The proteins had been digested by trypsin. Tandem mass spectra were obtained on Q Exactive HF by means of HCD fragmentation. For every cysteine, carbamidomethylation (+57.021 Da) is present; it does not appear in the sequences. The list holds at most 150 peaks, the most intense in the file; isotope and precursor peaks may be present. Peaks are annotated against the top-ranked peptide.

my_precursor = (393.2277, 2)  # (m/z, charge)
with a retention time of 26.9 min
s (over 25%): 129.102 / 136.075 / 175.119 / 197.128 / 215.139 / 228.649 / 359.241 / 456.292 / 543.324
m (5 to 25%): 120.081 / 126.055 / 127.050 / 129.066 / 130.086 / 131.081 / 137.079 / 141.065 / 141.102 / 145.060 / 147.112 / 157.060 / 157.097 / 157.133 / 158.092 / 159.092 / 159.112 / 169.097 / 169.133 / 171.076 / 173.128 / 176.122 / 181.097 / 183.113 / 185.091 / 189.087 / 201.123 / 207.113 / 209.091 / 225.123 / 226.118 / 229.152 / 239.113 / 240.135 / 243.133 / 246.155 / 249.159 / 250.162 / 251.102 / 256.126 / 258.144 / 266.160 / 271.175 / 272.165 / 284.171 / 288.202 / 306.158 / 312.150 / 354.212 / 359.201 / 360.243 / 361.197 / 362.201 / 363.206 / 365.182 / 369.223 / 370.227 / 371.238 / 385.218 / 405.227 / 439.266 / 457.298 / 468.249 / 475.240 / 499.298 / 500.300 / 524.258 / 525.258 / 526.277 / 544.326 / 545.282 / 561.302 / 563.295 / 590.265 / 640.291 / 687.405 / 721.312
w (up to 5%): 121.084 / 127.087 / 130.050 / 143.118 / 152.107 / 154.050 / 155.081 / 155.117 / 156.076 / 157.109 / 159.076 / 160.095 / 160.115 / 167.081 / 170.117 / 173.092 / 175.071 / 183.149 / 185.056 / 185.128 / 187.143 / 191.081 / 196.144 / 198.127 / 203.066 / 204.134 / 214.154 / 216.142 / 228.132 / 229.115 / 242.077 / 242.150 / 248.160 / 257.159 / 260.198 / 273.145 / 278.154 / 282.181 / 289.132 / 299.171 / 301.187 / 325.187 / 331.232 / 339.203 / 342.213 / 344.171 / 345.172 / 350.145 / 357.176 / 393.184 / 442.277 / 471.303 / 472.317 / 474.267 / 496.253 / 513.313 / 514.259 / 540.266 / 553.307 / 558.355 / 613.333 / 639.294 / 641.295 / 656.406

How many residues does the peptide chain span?
Peptide length = 7 residues.

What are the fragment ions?
internal PA-CO at 141.102; internal SP-CO at 157.097; y1-H2O at 157.109; internal AL-CO at 157.133; y1-NH3 at 158.092; internal SP-H2O at 167.081; internal PA at 169.097; internal LS-CO at 173.128; y1 at 175.119; y1 isotope at 176.122; internal LS-H2O at 183.113; internal SP at 185.091; internal AL at 185.128; internal LS at 201.123; a2 at 215.139; a2 isotope at 216.142; b2-H2O at 225.123; y4++ at 228.649; y4++ isotope at 229.152; b2 at 243.133; y2-NH3 at 271.175; y5++ at 272.165; internal PAL at 282.181; y2 at 288.202; y3-NH3 at 342.213; y3 at 359.241; y3 isotope at 360.243; y4-NH3 at 439.266; y4 at 456.292; y4 isotope at 457.298; y5 at 543.324; y5 isotope at 544.326; y6 at 656.406

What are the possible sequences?
ELSPALR, probability 99%
Probably co-isolated: VPQIEVETHK (3+, m/z 393.88): y1 at 147.112; b2 at 197.128; y2 at 284.171; b3 at 325.187; y3 at 385.218; y4 at 514.259; y5 at 613.333